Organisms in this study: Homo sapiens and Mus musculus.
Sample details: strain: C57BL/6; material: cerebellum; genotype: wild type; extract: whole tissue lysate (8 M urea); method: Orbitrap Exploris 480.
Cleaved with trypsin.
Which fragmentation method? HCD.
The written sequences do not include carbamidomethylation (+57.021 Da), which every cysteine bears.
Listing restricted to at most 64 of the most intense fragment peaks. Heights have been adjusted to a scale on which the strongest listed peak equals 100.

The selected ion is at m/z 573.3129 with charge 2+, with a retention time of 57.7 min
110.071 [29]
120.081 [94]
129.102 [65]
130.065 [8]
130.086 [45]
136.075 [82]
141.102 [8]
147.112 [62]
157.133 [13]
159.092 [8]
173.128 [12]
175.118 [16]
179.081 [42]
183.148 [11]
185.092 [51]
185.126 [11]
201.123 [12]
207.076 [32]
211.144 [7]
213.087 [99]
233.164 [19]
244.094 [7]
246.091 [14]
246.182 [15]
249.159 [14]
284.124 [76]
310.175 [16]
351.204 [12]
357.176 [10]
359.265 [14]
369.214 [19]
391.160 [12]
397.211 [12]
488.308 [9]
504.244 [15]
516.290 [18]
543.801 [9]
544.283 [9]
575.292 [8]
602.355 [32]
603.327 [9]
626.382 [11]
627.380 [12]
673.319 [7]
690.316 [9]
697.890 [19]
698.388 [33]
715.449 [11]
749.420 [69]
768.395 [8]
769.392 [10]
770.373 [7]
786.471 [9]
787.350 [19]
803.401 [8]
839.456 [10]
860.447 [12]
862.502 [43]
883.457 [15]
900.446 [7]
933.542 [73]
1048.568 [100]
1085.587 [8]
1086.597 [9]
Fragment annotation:
m/z 147.11: y1
m/z 246.18: y2
m/z 359.27: y3
m/z 488.31: y4
m/z 602.36: y5
m/z 749.42: y6
m/z 862.50: y7
m/z 933.54: y8
m/z 1048.57: y9
m/z 213.09: b2
m/z 284.12: b3
m/z 397.21: b4
m/z 900.45: b8
m/z 129.10: y1-H2O
m/z 130.09: y1-NH3
m/z 185.09: a2
m/z 369.21: a4
m/z 244.09: internal-NE
m/z 357.18: internal-NEL
m/z 391.16: internal-FNE
m/z 504.24: internal-LFNE
m/z 120.08: imm(F)
Proposed peptide: PDALFNELVK
Conf.: 0.99
Other possibilities: nothing close
Mods: none
Calculated monoisotopic mass: 1144.6128 Da
Precursor error: -1.4 ppm
Matched intensity: 59%
Bonds covered: 9 of 9
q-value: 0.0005
Source protein: Syntaxin-binding protein 1 (STXBP1, P61764)
Location: 111-120
Organism: Homo sapiens
Cleavage: one end was not made by the enzyme